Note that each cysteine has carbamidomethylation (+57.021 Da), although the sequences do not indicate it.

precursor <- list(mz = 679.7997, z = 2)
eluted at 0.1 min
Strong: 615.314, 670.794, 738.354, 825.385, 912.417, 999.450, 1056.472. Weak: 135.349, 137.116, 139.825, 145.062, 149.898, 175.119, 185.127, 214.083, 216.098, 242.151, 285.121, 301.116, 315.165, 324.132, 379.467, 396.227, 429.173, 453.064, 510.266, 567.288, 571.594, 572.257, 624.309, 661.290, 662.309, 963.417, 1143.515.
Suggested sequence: AGSSGSSSGGGGGGPGGR[+10.0083]
Match confidence: 99%
Formula: C43[13C]6H81N17[15N]4O24 | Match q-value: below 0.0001 | Observed mass: 1357.585 Da | Order not shown by the fragments: A1-S3, P15-G16
Interpreted peaks: y12 = 912.417 | y10 = 738.354 | y11 = 825.385 | y14 = 1056.472 | y13 = 999.450 | precursor-H2O²⁺ = 670.794 | y1 = 185.127 | y7 = 567.288 | b4-H2O = 285.121 | y8 = 624.309 | y15²⁺ = 572.257 | y4 = 396.227 | y6 = 510.266 | b3 = 216.098 | b6-H2O = 429.173 | y2 = 242.151 | int(GS) = 145.062

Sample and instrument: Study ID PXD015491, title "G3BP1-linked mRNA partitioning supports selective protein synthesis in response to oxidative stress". The sample was sourced from Homo sapiens. Recorded for this sample: strain: PC-3; material: cells; extract: streptavidin pull-down of APEX-biotinylated proteins; silac mix: light empty-vector APEX control and heavy APEX-G3BP1. The enzyme used for digestion was trypsin. How were the spectra acquired? On Orbitrap Fusion Lumos, using HCD.